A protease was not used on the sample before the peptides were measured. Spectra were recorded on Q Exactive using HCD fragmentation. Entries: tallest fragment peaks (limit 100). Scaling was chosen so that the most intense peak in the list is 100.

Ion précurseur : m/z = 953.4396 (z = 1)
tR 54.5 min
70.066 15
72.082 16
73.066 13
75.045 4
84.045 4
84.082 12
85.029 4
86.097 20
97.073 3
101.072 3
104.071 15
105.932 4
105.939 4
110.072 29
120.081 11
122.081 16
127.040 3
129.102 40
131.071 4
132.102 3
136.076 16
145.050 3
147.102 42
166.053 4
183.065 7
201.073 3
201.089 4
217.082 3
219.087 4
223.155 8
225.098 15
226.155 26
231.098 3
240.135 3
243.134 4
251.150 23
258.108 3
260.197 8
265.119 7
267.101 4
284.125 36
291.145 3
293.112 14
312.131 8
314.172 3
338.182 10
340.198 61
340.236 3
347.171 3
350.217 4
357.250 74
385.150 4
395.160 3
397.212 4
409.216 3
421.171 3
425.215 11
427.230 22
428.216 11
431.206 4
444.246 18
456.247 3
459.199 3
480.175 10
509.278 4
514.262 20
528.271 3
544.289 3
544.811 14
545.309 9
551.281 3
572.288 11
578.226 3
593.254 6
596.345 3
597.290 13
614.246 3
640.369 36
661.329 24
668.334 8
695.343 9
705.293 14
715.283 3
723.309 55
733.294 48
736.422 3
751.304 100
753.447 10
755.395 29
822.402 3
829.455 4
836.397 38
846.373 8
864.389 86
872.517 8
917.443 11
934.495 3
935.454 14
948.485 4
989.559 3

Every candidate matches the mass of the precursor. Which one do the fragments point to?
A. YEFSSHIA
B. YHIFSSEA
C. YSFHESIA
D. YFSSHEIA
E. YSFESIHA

Result: A, YEFSSHIA. Ion matches (b and y): 8 for A, 1 for B, 2 for C, 2 for D and 4 for E.

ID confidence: 99%
Fragment ions:
340.198  y3
427.230  y4
514.262  y5
661.329  y6
293.112  b2
614.246  b5
751.304  b6
864.389  b7
409.216  y4-18
733.294  b6-18
846.373  b7-18
265.119  a2
723.309  a6
836.397  a7
312.131  int SSH
338.182  int SHI
425.215  int SSHI
459.199  int FSSH
84.045  E-18 immonium
86.097  L/I immonium
110.072  H immonium
120.081  F immonium
136.076  Y immonium